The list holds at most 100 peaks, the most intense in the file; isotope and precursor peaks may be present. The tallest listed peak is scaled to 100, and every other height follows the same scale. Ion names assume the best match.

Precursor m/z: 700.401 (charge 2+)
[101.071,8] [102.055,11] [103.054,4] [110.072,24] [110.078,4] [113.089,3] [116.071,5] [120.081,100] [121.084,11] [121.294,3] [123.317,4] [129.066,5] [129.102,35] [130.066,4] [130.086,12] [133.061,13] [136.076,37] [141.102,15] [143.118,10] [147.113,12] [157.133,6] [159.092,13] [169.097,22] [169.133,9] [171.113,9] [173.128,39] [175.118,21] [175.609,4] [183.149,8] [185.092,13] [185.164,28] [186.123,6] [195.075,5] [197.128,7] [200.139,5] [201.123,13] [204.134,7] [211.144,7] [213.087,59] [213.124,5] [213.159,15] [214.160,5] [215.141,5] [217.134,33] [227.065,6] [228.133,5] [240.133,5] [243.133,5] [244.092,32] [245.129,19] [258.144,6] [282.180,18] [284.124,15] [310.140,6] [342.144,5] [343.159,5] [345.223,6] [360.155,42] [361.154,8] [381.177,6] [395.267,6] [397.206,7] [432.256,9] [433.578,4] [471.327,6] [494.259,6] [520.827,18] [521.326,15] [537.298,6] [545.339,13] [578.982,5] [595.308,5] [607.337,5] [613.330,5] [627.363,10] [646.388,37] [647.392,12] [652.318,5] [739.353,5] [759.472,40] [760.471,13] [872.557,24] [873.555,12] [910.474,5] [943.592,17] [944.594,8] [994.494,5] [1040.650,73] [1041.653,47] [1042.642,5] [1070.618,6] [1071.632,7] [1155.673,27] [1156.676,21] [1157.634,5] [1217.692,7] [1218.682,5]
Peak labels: 120.081 -> immonium F; 1040.650 -> y_10; 1041.653 -> y_10 13C; 360.155 -> b_3; 759.472 -> y_7; 646.388 -> y_6; 217.134 -> a_2; 1155.673 -> y_11; 872.557 -> y_8; 175.118 -> y_1; 1156.676 -> y_11 13C; 245.129 -> b_2; 282.180 -> PAL internal; 520.827 -> y_10++; 943.592 -> y_9; 284.124 -> DPA internal; 521.326 -> y_10++ 13C; 545.339 -> y_5; 760.471 -> y_7 13C; 647.392 -> y_6 13C; 873.555 -> y_8 13C; 121.084 -> immonium F 13C; 432.256 -> y_4; 944.594 -> y_9 13C; 397.206 -> DPAL internal; 395.267 -> PALL internal; 310.140 -> PDP internal; 381.177 -> PDPA internal; 494.259 -> PDPAL internal; 258.144 -> ISG internal; 345.223 -> y_3; 240.133 -> ISG-H2O internal; 342.144 -> b_3-H2O
Putative IDs: {"FPDPALLTISGLR": 0.99}
Molecular formula: C65H106N16O18
Calculated monoisotopic mass: 1398.7871 Da
Matched intensity: 51%
Protein: Beta-galactosidase (LOC103519608, A0A1S3DJB5)
Taxon: Diaphorina citri
Observed mass: 1398.787 Da
Order not shown by the fragments: F1-P2, G11-L12

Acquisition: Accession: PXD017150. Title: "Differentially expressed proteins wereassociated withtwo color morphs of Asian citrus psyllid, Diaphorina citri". The sample was obtained from Diaphorina citri. The digestion used trypsin. Measured on Q Exactive.